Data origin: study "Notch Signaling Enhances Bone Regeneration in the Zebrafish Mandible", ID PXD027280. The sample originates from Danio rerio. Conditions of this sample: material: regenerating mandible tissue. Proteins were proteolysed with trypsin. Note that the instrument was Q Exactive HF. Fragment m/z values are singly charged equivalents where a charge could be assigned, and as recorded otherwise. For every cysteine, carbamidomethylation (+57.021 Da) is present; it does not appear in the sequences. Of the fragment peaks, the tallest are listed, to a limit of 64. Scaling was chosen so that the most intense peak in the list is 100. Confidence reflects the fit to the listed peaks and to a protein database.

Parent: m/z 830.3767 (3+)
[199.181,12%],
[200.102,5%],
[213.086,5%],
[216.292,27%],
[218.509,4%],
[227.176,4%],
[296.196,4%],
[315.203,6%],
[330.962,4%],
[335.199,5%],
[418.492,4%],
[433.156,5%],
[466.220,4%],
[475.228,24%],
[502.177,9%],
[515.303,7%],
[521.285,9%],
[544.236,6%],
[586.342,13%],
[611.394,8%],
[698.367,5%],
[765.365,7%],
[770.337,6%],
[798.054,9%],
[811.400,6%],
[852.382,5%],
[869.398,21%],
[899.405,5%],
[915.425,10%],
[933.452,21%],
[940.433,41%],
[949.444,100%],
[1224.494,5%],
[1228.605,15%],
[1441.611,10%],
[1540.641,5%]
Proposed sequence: KDDGQPEVAPDSSDVPSEN[Deamidated]SVTSK (good, 85%)
Modifications: deamidation on N19
Formula: C101H161N27O46
Mass error: -0.3 ppm
From protein: Myosin-binding protein C, slow-type isoform X1 (mybpc1, A0AC58J6F6)
Measured neutral mass: 2488.108 Da
Order not shown by the fragments: K1-Q5, P6-E7, P10-D14, E18-N19, S20-K24
Peak identities:
| m/z | ion |
|---|---|
| 213.086 | internal-PD |
| 466.220 | y(9)-H2O^2 |
| 475.228 | y(9)^2 |
| 502.177 | internal-PDSSD |
| 521.285 | y(5) |
| 544.236 | b(5) |
| 765.365 | y(7) |
| 770.337 | b(7) |
| 852.382 | y(8) |
| 869.398 | b(8) |
| 940.433 | b(9) |
| 949.444 | y(9) |
| 1441.611 | b(14) |